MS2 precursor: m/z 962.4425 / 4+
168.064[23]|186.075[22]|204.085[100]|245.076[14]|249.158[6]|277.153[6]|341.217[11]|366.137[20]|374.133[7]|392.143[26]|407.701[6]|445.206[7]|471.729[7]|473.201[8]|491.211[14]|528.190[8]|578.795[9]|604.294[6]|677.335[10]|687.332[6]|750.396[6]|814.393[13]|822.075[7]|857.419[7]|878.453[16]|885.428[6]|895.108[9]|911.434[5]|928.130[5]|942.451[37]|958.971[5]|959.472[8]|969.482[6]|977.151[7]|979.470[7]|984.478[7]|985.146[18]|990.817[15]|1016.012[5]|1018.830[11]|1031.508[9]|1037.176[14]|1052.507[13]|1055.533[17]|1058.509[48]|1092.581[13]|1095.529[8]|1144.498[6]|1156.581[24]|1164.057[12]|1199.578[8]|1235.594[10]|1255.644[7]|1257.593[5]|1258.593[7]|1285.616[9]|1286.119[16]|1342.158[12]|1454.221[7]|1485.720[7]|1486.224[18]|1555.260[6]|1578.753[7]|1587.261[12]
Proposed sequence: EDFVLTAAHC[+57.0215]LGSSINVTLGAHNIQM[+15.9949]R carrying about 876 Da of N-glycan of unsettled composition, high, 90%
Assignments:
168.064[23] = ox HexNAc-2H2O|186.075[22] = ox HexNAc-H2O|204.085[100] = ox HexNAc|245.076[14] = b(2)+|249.158[6] = unassigned|277.153[6] = unassigned|341.217[11] = unassigned|366.137[20] = ox HexHexNAc|374.133[7] = b(3)-H2O+|392.143[26] = b(3)+|407.701[6] = y(6)++|445.206[7] = unassigned|471.729[7] = y(8)++|473.201[8] = b(4)-H2O+|491.211[14] = b(4)+|528.190[8] = ox Hex2HexNAc|578.795[9] = y(10)++|604.294[6] = b(5)+|677.335[10] = y(5)+|687.332[6] = b(6)-H2O+|750.396[6] = y(6)-CH4SO+|814.393[13] = y(6)+|822.075[7] = unassigned|857.419[7] = unassigned|878.453[16] = y(8)-CH4SO+|885.428[6] = y(7)+|895.108[9] = unassigned|911.434[5] = unassigned|928.130[5] = unassigned|942.451[37] = y(8)+|958.971[5] = unassigned|959.472[8] = unassigned|969.482[6] = unassigned|977.151[7] = unassigned|979.470[7] = unassigned|984.478[7] = b(9)+|985.146[18] = unassigned|990.817[15] = Y0+++|1016.012[5] = unassigned|1018.830[11] = unassigned|1031.508[9] = unassigned|1037.176[14] = unassigned|1052.507[13] = unassigned|1055.533[17] = y(9)+|1058.509[48] = Y1+++|1092.581[13] = y(10)-CH4SO+|1095.529[8] = unassigned|1144.498[6] = b(10)+|1156.581[24] = y(10)+|1164.057[12] = unassigned|1199.578[8] = unassigned|1235.594[10] = unassigned|1255.644[7] = y(11)+|1257.593[5] = b(11)+|1258.593[7] = b(11)+ 13C|1285.616[9] = unassigned|1286.119[16] = unassigned|1342.158[12] = unassigned|1454.221[7] = unassigned|1485.720[7] = Y0++|1486.224[18] = Y0++ 13C|1555.260[6] = unassigned|1578.753[7] = unassigned|1587.261[12] = Y1++

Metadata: Organism of origin: Mus musculus. Sample details: material: neutrophils; treatment: fMLP; bait GST-Rac1-G15A; extract: GST-Rac1-G15A pull-down, high-pH reversed-phase fractions. For digestion, trypsin was used. Instrument: Orbitrap Fusion Lumos (fragmentation by HCD).